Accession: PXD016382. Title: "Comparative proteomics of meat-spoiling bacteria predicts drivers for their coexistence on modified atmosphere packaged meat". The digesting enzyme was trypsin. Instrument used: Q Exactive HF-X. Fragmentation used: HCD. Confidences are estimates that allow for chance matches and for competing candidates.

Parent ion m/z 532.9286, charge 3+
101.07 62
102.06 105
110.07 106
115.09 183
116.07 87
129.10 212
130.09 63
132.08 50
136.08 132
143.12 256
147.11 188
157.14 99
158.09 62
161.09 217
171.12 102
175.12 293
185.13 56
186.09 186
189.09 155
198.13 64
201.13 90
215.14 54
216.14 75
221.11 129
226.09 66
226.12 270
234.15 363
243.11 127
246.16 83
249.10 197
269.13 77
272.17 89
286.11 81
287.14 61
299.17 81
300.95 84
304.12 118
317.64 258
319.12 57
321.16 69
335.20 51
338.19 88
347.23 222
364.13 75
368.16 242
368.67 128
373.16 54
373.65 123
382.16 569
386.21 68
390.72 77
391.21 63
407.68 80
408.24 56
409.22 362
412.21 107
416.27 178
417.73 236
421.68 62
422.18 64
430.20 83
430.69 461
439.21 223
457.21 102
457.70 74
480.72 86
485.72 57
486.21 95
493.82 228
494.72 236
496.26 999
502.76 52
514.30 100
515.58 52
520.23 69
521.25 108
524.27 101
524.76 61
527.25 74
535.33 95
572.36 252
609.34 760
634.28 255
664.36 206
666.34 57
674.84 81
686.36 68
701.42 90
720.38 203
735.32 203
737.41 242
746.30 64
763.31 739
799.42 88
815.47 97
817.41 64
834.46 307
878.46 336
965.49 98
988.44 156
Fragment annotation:
175.12  y1
338.19  y2
409.22  y3
496.26  y4
609.34  y5
737.41  y6
834.46  y7
417.73  y7(2+)
674.84  y11(2+)
249.10  b2
364.13  b3
520.23  b4
634.28  b5
317.64  b5(2+)
382.16  b6(2+)
430.69  b7(2+)
988.44  b8
494.72  b8(2+)
158.09  y1-NH3
321.16  y2-NH3
391.21  y3-H2O
720.38  y6-NH3
746.30  b6-NH3
373.16  b6-H2O(2+)
373.65  b6-NH3(2+)
421.68  b7-H2O(2+)
422.18  b7-NH3(2+)
485.72  b8-H2O(2+)
486.21  b8-NH3(2+)
221.11  a2
527.25  precursor-NH3(3+)
198.13  internal PQ-CO
201.13  internal LS
226.12  internal PQ
101.07  imm. Q
102.06  imm. E
110.07  imm. H
136.08  imm. Y
Candidates, best first: {"[-17.0265]-QHDRNEPQLSAYR": "near certain, 99%"}
Formula: C67H101N23O23
Calculated mass: 1595.7441 Da
Precursor mass error: +12.4 ppm
Share of listed intensity explained: 48%
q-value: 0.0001
Source protein: Small ribosomal subunit protein bS20 (rpsT, A0AB35G214)
Residues: 17-29